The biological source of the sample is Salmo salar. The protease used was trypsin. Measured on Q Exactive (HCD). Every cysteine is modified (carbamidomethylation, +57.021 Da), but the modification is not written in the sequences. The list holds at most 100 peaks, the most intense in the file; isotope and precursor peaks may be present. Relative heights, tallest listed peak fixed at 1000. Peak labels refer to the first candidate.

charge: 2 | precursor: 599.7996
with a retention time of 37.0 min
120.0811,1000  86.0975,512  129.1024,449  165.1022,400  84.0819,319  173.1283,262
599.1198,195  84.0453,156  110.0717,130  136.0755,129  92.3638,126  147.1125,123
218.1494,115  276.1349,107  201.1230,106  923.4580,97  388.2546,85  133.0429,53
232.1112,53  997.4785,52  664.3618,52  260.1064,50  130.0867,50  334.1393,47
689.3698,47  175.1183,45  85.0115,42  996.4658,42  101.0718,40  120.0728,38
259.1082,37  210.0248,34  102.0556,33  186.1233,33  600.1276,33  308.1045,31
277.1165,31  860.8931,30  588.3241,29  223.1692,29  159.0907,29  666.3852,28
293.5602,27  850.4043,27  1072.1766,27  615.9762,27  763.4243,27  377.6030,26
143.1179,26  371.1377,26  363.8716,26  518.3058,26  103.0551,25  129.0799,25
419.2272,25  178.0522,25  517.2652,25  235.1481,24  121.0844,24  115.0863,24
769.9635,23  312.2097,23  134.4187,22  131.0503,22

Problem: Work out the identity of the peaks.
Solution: y(1) at 147.11, y(2) at 218.15, y(4) at 388.25, y(6) at 664.36, y(7) at 763.42, y(8) at 923.46, b(2) at 276.13, y(1)-H2O at 129.10, y(1)-NH3 at 130.09, y(2)-NH3 at 201.12, y(9)-H2O++ at 517.27, b(2)-NH3 at 259.11, CV-CO internal at 232.11, CV internal at 260.11, FE internal at 277.12, FEG internal at 334.14, immonium E-H2O at 84.05, immonium K-NH3 at 84.08, immonium L/I at 86.10, immonium Q at 101.07, immonium E at 102.06, immonium F at 120.08, immonium C(cam) at 133.04, immonium F M+1 at 121.08

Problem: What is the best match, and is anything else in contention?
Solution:
- FQCVFEGIAK (99%)

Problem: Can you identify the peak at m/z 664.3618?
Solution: Ion: y(6). m/z: 664.3618. Corresponds to the last 6 residues (FEGIAK), charge 1+.

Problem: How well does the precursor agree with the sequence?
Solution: A theoretical m/z of 599.7999 puts the error at -0.5 ppm.